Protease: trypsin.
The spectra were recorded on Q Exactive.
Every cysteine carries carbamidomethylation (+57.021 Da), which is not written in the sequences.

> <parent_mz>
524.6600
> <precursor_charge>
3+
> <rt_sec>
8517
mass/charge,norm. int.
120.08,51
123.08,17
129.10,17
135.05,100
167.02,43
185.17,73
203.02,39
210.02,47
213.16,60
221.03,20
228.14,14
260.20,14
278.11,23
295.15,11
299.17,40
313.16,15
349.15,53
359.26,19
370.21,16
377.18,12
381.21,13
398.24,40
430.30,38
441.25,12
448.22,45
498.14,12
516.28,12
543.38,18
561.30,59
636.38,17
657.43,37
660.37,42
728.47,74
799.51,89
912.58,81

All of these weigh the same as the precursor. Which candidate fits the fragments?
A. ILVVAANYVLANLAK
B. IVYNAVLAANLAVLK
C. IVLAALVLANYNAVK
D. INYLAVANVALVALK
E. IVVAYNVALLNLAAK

B fits best. Matched b and y ions per candidate: 1 for A, 11 for B, 1 for C, 4 for D and 3 for E.

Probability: 90%
Matched peaks:
799.51,y8
912.58,y9
728.47,y7
185.17,a2
213.16,b2
561.30,b5
349.15,int(YNA)
448.22,int(VYNA)
660.37,b6
398.24,int(NAVL)
299.17,int(ANL)
430.30,y4
657.43,y6
278.11,int(YN)
359.26,y3
543.38,y5
129.10,y1-H2O
370.21,int(LAAN)
260.20,y2
228.14,int(NL)
377.18,int(VYN)